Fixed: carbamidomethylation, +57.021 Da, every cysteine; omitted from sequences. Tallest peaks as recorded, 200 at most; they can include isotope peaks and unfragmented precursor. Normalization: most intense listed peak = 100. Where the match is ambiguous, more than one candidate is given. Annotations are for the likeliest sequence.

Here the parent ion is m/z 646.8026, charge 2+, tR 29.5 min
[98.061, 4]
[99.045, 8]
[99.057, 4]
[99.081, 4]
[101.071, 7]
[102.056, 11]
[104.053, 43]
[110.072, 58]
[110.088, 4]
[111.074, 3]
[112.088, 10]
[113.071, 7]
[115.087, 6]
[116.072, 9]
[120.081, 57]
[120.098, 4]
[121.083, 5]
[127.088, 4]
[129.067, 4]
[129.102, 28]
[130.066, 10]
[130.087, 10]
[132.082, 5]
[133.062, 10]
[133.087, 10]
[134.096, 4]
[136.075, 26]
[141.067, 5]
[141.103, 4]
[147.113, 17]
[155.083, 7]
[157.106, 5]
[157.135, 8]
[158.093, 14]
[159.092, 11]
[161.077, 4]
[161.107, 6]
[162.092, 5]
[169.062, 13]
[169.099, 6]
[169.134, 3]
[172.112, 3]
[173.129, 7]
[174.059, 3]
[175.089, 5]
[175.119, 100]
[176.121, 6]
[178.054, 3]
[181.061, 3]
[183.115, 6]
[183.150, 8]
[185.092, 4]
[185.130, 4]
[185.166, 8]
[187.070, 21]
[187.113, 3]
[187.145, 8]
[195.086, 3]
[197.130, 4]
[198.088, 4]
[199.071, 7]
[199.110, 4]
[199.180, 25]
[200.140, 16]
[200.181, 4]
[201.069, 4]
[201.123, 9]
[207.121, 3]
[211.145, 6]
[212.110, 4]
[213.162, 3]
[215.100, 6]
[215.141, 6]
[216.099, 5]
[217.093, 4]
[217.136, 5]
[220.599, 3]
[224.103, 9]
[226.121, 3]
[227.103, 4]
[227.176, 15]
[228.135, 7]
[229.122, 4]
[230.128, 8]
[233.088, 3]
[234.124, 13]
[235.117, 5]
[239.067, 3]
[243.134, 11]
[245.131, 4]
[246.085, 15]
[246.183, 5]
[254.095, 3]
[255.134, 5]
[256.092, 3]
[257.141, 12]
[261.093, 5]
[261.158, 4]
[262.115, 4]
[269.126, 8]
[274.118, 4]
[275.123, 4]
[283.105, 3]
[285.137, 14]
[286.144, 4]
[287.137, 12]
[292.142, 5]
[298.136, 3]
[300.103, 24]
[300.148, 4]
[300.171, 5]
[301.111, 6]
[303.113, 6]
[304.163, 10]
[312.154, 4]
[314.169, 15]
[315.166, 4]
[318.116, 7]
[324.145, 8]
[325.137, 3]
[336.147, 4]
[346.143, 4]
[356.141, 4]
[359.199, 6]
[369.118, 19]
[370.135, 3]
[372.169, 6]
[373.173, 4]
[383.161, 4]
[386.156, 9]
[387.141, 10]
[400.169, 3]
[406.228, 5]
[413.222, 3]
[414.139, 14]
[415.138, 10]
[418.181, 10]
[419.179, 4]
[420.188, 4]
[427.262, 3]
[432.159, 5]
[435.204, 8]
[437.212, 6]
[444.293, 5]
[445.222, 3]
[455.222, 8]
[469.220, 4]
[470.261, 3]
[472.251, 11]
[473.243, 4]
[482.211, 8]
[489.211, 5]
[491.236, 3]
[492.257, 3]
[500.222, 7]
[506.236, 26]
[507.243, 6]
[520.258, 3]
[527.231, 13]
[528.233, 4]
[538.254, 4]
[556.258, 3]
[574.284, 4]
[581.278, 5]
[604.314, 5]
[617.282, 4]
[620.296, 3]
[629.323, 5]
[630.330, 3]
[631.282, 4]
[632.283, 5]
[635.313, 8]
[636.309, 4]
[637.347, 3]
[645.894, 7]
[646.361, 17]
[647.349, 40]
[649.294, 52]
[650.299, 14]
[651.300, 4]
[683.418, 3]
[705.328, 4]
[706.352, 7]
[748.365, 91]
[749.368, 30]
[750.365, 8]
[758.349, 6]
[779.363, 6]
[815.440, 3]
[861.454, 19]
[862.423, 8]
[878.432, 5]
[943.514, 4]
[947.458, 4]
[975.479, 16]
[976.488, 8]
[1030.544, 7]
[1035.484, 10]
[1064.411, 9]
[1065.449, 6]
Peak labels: 175.119 (y1); 748.365 (y6); 649.294 (y5); 104.053 (imm. M); 749.368 (y6 iso1); 506.236 (y4); 300.103 (b3-H2O); 187.070 (b2); 861.454 (y7); 975.479 (y8); 314.169 (int VE(+14.02)A); 414.139 (b4-H2O); 158.093 (y1-NH3); 650.299 (y5 iso1); 169.062 (b2-H2O); 527.231 (b5-H2O); 287.137 (y2-NH3); 102.056 (a1); 112.088 (imm. R-NH3); 304.163 (y2); 418.181 (y3-NH3); 435.204 (y3); 976.488 (y8 iso1); 750.365 (y6 iso2); 318.116 (b3); 176.121 (y1 iso1); 507.243 (y4 iso1); 303.113 (int GMN); 489.211 (y4-NH3); 632.283 (y5-NH3); 432.159 (b4); 528.233 (b5-H2O iso1); 631.282 (y5-H2O); 346.143 (int E(+14.02)AM); 651.300 (y5 iso2); 470.261 (int NIVE(+14.02))
Interpretation: EGMNIVE(+14.02)AMER
Reliability: probable, 90%
Calculated mass: 1291.5901 Da | Matched intensity: 36% | Backbone bonds with an ion: 9 of 10 | Source protein: Peptidyl-prolyl cis-trans isomerase A (Ppia, P17742) | Taxon: Mus musculus | Measured neutral mass: 1291.591 Da | Residues whose order the peaks leave open: E1-G2

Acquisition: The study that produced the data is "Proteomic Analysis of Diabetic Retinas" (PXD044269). The biological source of the sample is Mus musculus. Experimental condition: strain: C57BL/6J; material: retina; extract: global proteome (no glycan enrichment). Digestion of the proteins employed trypsin. Fragmentation: HCD; instrument: LTQ Orbitrap Velos.